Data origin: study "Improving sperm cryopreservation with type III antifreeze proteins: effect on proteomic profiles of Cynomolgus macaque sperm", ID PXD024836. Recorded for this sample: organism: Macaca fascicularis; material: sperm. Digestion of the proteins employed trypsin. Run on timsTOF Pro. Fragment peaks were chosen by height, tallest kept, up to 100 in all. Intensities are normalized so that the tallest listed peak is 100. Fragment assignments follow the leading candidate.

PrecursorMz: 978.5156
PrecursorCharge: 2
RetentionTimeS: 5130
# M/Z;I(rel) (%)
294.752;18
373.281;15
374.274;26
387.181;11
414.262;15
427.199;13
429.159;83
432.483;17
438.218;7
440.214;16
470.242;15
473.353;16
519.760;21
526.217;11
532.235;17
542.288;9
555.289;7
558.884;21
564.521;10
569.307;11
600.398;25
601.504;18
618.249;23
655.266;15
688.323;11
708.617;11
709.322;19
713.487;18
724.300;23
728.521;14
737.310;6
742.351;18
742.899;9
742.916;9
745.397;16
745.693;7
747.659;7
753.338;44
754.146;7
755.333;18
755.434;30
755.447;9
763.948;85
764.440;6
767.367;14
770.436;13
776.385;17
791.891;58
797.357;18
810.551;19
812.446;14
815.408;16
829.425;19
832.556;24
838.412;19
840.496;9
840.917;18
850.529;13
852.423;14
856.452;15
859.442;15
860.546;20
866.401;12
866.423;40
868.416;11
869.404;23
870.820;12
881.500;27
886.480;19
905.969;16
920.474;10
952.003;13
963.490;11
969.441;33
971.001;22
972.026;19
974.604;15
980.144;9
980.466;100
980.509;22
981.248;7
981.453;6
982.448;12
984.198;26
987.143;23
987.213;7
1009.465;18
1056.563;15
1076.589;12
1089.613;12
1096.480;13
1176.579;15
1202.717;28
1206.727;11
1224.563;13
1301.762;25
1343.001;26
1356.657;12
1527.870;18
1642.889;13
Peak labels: y3 (373.281), b4 (429.159), int DPQV (440.214), b5 (526.217), y5 (600.398), y6 (713.487), b7 (753.338), y13-NH3²⁺ (755.434), y13²⁺ (763.948), y14-H2O²⁺ (812.446), y7 (860.546), b8 (866.423), y8 (974.604), b9 (981.453), b9 iso1 (982.448), y9 (1089.613), y10 (1202.717), b11-H2O (1224.563), y11 (1301.762)
Interpretation: SPEDPQVLDNFLQVLIK selected as M+1
Assignment confidence: very likely, 90%
PTMs: none
Elemental formula: C89H143N21O28
Calculated mass: 1954.0411 Da
Measured neutral mass: 1955.017 Da (M+1 peak)